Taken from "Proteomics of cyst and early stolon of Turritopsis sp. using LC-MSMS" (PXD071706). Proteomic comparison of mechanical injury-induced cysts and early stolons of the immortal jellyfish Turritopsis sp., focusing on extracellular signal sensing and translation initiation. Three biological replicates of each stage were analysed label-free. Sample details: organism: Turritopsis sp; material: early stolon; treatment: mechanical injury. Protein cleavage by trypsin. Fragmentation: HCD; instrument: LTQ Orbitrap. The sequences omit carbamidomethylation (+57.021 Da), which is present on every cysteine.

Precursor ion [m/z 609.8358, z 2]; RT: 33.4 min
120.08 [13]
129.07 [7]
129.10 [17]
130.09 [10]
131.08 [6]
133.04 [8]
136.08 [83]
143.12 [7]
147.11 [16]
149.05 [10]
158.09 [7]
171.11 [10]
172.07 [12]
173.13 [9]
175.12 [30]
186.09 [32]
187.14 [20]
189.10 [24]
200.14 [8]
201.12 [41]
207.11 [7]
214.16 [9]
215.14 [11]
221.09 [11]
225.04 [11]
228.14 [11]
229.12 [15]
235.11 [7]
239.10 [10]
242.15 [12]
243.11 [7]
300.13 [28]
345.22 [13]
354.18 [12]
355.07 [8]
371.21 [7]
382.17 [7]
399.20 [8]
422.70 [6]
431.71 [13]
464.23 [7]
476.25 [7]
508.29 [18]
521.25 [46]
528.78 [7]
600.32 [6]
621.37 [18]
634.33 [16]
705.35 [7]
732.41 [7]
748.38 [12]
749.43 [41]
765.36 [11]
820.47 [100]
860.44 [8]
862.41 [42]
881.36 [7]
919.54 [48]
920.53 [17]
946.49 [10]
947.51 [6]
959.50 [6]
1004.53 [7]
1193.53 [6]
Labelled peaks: 136.08 -> immonium Y; 158.09 -> y1-17; 172.07 -> b3; 175.12 -> y1; 243.11 -> GGQ internal; 300.13 -> b4; 345.22 -> y3; 371.21 -> a5; 382.17 -> b5-17; 399.20 -> b5; 476.25 -> AQLY internal; 508.29 -> y4; 621.37 -> y5; 732.41 -> y6-17; 749.43 -> y6; 820.47 -> y7; 919.54 -> y8
Interpretation: GGGQVAQLYAVR, 99%
Molecular formula: C53H87N17O16; Precursor mass error: +4.4 ppm; Measured neutral mass: 1217.657 Da; Residues whose order the peaks leave open: A10-V11